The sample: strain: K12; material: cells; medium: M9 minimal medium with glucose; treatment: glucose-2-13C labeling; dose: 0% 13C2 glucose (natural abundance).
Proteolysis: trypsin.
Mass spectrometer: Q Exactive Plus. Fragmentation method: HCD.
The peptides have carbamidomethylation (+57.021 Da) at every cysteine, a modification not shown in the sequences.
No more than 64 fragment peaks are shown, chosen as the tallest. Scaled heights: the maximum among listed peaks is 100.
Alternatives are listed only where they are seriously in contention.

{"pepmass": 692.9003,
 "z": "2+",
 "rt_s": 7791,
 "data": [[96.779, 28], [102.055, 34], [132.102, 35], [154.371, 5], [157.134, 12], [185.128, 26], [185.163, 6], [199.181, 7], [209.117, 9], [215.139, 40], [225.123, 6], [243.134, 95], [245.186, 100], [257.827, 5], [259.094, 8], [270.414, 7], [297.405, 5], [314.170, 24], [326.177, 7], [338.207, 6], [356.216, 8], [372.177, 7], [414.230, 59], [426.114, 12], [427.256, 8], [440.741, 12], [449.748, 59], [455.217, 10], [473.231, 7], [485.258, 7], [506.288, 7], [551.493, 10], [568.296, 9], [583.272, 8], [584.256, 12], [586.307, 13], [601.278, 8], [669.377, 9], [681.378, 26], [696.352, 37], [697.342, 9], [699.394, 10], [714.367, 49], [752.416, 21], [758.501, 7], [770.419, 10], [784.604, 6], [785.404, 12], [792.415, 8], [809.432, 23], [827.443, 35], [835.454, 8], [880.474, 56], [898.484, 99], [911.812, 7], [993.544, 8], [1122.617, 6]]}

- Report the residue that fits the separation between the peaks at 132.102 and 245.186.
  Subtraction gives 113.084, which matches the residue mass of leucine or isoleucine (L/I) (113.084).

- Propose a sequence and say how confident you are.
  QTIEELLALELL, 0.99

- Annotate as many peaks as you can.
  102.055: E immonium; 132.102: y1; 157.134: internal LA-CO; 185.128: internal LA; 215.139: internal TI; 225.123: internal IE-H2O; 243.134: internal IE; 245.186: y2; 259.094: internal EE; 314.170: internal ALE; 326.177: b3-NH3; 356.216: y3-H2O; 372.177: internal IEE; 427.256: internal ELLA; 455.217: b4-NH3; 485.258: internal IEEL; 583.272: b5-H2O; 584.256: b5-NH3; 601.278: b5; 696.352: b6-H2O; 697.342: b6-NH3; 714.367: b6; 809.432: b7-H2O; 827.443: b7; 880.474: b8-H2O; 898.484: b8; 993.544: b9-H2O; 1122.617: b10-H2O

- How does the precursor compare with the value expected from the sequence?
  From the calculated m/z, 692.9003, an error of 0.0 ppm follows.